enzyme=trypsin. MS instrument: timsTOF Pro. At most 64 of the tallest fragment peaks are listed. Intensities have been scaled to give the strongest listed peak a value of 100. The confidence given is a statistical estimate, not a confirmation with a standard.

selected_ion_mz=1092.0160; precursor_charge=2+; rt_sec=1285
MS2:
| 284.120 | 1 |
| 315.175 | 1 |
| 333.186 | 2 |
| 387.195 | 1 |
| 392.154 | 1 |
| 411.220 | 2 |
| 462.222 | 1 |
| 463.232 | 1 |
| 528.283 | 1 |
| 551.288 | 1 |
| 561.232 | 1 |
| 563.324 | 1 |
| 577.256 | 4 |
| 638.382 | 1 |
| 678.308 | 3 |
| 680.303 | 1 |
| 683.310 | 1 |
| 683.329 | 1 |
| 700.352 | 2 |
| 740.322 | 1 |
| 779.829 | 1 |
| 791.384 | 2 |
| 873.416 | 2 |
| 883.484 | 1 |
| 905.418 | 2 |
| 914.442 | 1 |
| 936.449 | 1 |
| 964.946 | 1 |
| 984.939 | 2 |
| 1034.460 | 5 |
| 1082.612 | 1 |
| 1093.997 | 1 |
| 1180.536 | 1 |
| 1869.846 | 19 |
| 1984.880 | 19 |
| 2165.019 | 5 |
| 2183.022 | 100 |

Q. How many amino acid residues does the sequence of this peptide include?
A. 20 amino acid residues.

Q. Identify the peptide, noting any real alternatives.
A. VVDPAGGSW(kyn)YLENLTDEASR, 90%

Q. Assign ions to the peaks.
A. 284.120 is DPA internal; 315.175 is y3-H2O; 333.186 is y3; 392.154 is GGSW(kyn) internal; 411.220 is b4; 462.222 is y4; 577.256 is y5; 678.308 is y6; 683.329 is b8; 791.384 is y7; 873.416 is b9; 905.418 is y8; 1034.460 is y9; 1869.846 is y17; 1984.880 is y18; 2183.022 is prec

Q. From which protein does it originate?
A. Methylmalonyl-CoA mutase (Amuc_1984, B2UNS9), residues 385 to 404.